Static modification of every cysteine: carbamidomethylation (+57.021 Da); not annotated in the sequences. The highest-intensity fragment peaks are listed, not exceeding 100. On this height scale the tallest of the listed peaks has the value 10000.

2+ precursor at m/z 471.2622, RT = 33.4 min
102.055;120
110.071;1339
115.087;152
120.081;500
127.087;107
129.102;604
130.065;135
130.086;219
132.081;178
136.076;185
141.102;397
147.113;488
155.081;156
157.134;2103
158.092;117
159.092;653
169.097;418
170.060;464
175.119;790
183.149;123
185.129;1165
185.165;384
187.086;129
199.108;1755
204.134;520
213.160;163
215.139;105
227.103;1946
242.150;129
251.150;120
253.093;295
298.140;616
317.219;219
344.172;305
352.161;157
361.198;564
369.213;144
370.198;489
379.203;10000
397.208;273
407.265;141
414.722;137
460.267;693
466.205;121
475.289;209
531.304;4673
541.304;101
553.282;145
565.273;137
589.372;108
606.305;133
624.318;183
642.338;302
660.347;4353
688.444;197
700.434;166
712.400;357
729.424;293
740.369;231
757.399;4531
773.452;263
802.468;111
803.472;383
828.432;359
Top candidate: LAPEAVWR (confidence 0.99)
Modifications: none | Formula: C44H68N12O11 | Calculated monoisotopic mass: 940.5131 Da | Precursor mass error: -3.4 ppm | Explained intensity: 79% | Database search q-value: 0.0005 | Protein: Uncharacterized protein (C0Q91_22405, A0A2A2UBJ9) | Protein's organism: Streptomyces albidoflavus | Stretches of unproven order: none
Peak labels:
379.203  y6^2
531.304  y4
757.399  y6
660.347  y5
157.134  a2
227.103  internal-PE
199.108  internal-PE-CO
185.129  b2
175.119  y1
460.267  y3
159.092  immonium W
298.140  internal-APE
361.198  y2
370.198  y6-H2O^2
169.097  internal-AP
141.102  internal-AP-CO
828.432  y7
344.172  y2-NH3
642.338  y5-H2O
397.208  internal-PEAV
740.369  y6-NH3
414.722  y7^2
102.055  immonium E
158.092  y1-NH3

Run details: Enzyme used for proteolysis: trypsin. Run on Orbitrap Exploris 480, fragmented with HCD.